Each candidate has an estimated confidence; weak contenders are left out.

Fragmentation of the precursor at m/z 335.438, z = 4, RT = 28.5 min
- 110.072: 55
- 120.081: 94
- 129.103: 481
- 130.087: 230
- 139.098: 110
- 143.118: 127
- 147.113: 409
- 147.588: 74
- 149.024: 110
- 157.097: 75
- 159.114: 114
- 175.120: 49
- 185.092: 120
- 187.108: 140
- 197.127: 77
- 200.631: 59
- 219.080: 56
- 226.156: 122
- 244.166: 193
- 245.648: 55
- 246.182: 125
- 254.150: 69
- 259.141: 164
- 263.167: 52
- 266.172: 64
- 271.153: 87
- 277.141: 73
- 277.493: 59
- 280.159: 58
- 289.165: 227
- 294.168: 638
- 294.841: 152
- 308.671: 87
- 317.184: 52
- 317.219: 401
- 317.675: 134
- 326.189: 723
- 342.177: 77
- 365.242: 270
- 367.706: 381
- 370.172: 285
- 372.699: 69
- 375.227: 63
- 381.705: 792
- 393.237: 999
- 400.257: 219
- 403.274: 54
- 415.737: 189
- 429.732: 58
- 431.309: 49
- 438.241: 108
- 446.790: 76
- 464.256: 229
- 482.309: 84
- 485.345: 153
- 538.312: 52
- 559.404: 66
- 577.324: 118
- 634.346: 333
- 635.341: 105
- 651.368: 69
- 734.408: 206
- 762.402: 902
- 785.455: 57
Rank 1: RHVPSGQIM[Oxidation]AVK [0.99]
Mods: oxidation on M9 | Calculated monoisotopic mass: 1337.7238 Da | Measured neutral mass: 1337.723 Da
Labelled peaks: 110.072 [H immonium], 129.103 [y(1)-H2O], 130.087 [y(1)-NH3], 147.113 [y(1)], 147.588 [b(2) 2+], 157.097 [int. PS-CO], 159.114 [y(3) 2+], 185.092 [int. PS], 219.080 [int. M[Oxidation]A], 245.648 [b(4) 2+], 246.182 [y(2)], 266.172 [a(2)], 277.141 [b(2)-NH3], 280.159 [b(5)-H2O 2+], 289.165 [b(5) 2+], 294.168 [b(2)], 308.671 [b(6)-H2O 2+], 317.219 [y(3)], 317.675 [b(6) 2+], 365.242 [a(3)], 370.172 [int. PSGQ], 372.699 [b(7)-H2O 2+], 375.227 [b(3)-H2O], 381.705 [b(7) 2+], 393.237 [b(3)], 400.257 [y(4)-CH4SO], 429.732 [b(8)-NH3 2+], 464.256 [y(4)], 577.324 [b(5)], 634.346 [b(6)], 734.408 [a(7)], 762.402 [b(7)], 785.455 [y(8)-CH4SO]

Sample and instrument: Biological source: Homo sapiens. Fragment ions were generated by HCD.